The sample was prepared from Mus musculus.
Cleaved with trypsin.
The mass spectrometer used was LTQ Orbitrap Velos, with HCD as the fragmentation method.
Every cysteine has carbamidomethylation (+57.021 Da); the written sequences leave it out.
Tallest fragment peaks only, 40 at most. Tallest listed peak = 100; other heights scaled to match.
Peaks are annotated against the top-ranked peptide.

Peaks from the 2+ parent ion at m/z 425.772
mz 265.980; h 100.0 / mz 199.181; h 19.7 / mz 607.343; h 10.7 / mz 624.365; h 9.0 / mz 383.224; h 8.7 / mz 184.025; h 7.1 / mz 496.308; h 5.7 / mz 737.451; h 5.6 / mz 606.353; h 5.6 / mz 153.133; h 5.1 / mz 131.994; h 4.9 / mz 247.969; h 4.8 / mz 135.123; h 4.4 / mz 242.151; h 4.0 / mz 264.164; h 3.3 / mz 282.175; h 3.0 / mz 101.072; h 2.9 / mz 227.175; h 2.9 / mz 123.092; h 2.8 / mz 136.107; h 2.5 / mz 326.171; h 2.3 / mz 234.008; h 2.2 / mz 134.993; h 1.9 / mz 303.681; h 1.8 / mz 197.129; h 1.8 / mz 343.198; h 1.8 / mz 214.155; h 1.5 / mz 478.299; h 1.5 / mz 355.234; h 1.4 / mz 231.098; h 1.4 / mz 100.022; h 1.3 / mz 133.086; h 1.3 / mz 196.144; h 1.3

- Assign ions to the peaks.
  153.133 y1+
282.175 y2+
383.224 y3+
496.308 y4+
624.365 y5+
737.451 y6+
227.175 b2+
355.234 b3+
135.123 y1-H2O+
136.107 y1-NH3+
264.164 y2-H2O+
478.299 y4-H2O+
606.353 y5-H2O+
607.343 y5-NH3+
303.681 y5-H2O++
199.181 a2+
343.198 internal-QLT
101.072 imm(Q)

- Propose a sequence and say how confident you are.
  LLQLTEK[Label:13C(6)]
Certainty: very high

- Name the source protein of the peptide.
  Spectrin beta chain, non-erythrocytic 1 (Sptbn1, Q62261), residues 1992 to 1998.

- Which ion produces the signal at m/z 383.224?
  mz=383.224; ion=y3+; description=the last 3 residues (TEK), charge 1+

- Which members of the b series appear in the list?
  b2 and b3.

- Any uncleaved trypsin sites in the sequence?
  No site was missed.